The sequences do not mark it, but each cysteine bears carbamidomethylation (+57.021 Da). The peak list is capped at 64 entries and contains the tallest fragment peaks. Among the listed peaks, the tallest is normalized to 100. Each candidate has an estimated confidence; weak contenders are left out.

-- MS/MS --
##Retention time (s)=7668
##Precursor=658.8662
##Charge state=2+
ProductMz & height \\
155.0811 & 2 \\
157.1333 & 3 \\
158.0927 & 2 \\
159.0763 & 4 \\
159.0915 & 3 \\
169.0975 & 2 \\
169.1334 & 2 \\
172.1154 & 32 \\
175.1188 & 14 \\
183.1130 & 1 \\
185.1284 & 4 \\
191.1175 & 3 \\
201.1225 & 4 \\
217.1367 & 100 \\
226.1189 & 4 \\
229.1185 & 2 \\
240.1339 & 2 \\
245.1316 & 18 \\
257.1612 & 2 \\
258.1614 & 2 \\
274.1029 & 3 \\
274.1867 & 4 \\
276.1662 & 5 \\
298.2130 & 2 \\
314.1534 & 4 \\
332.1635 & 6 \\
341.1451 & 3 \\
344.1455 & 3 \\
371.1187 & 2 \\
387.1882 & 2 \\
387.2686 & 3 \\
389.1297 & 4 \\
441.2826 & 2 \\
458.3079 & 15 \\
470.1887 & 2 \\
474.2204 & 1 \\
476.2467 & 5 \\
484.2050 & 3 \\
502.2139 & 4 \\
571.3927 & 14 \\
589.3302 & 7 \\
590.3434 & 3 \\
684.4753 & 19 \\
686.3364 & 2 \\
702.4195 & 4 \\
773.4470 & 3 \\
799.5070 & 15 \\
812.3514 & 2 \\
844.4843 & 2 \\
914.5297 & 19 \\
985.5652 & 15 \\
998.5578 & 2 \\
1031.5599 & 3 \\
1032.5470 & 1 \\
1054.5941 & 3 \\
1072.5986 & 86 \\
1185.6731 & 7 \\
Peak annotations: 157.1333 internal IA-CO | 158.0927 y1-NH3 | 159.0763 internal SA | 175.1188 y1 | 183.1130 internal IS-H2O | 185.1284 internal IA | 201.1225 internal IS | 217.1367 a2 | 229.1185 internal DL | 245.1316 b2 | 257.1612 y2-NH3 | 274.1029 internal SAD | 274.1867 y2 | 298.2130 internal LIA | 314.1534 b3-H2O | 332.1635 b3 | 344.1455 internal DDL | 387.1882 internal ISAD | 387.2686 y3 | 389.1297 internal SADD | 441.2826 y4-NH3 | 458.3079 y4 | 571.3927 y5 | 684.4753 y6 | 799.5070 y7 | 914.5297 y8 | 985.5652 y9 | 1054.5941 y10-H2O | 1072.5986 y10 | 1185.6731 y11
Candidates, best first:
1. MISADDLIALVR (confident, 99%)
PTMs: none
Molecular formula: C57H101N15O18S
Precursor mass error: +0.7 ppm
Backbone bonds with an ion: 11 of 11
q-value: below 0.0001
Protein match: GTP pyrophosphokinase rsh (SPO3203, Q5LNK1)
Protein's organism: Ruegeria pomeroyi
Stretches of unproven order: none
Another precursor seems to contribute: AFPQDEVWGPAAIIAETR [z=3] - 276.1662 y2 | 476.2467 y4 | 589.3302 y5 | 773.4470 y7 | 844.4843 y8 | 998.5578 y10

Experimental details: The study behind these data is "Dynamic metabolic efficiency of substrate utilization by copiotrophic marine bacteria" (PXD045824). Species listed for the study: Alteromonas macleodii and Ruegeria pomeroyi DSS-3. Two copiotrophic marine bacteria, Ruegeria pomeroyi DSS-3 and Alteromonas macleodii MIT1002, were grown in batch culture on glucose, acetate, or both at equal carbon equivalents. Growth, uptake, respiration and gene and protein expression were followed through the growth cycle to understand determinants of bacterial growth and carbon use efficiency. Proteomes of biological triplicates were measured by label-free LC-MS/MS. Sample details: strain: DSS-3; material: cells; medium: acetate. The digestion used trypsin. The instrument in this experiment was Orbitrap Fusion.